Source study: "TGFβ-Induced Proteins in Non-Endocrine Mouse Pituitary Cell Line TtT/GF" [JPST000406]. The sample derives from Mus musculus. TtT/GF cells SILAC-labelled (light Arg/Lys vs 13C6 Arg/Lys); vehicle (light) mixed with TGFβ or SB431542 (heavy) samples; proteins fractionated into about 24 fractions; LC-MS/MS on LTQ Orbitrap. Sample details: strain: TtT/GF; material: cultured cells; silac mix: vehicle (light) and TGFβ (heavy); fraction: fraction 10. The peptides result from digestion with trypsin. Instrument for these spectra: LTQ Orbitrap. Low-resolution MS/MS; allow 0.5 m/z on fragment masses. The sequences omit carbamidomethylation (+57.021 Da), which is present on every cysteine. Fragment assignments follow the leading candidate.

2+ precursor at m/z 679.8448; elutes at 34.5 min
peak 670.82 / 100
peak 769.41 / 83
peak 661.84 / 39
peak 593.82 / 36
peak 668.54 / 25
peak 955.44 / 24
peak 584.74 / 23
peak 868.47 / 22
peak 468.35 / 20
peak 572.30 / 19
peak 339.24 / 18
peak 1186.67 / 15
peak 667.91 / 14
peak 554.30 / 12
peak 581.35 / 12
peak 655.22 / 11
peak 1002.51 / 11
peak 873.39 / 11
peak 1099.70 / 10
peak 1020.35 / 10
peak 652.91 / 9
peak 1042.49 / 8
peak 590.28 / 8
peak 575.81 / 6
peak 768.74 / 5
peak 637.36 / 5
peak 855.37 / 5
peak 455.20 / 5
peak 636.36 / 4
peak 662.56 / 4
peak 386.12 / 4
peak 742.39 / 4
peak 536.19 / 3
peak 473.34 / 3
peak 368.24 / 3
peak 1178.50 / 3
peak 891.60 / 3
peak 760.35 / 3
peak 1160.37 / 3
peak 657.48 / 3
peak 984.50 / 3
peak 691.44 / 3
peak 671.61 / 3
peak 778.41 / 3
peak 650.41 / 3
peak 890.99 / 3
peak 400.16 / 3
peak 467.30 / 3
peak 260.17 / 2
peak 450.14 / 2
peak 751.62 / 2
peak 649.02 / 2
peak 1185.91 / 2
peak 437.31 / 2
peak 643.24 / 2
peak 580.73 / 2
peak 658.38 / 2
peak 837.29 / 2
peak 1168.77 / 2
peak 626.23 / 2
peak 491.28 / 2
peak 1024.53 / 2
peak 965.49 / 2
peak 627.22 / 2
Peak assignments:
260.17: b3
339.24: y3
386.12: b5-H2O
450.14: y4-H2O
468.35: y4
473.34: b6-H2O
491.28: b6
572.30: b7-H2O
581.35: y5
590.28: b7
593.82: y12++
650.41: y6-H2O
668.54: y6
670.82: precursor-H2O++
691.44: b8
760.35: b9-H2O
769.41: y7
778.41: b9
868.47: y8
873.39: b10-H2O
891.60: b10
955.44: y9
1002.51: b11-H2O
1020.35: b11
1024.53: y10-H2O
1042.49: y10
1099.70: y11
1178.50: b13
1186.67: y12
Sequences that fit:
1. TASGSSVTSLEGTR(+6) [0.99]
Mods: a heavy SILAC label on R14 | Molecular formula: C47[13C]6H93N17O24 | Monoisotopic mass: 1357.6781 Da | Bond coverage: 11 of 13 | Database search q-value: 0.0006 | From protein: Protein NDRG1 (Ndrg1, Q62433) | Position in protein: 328-341 | Organism: Mus musculus | Neutral mass: 1357.675 Da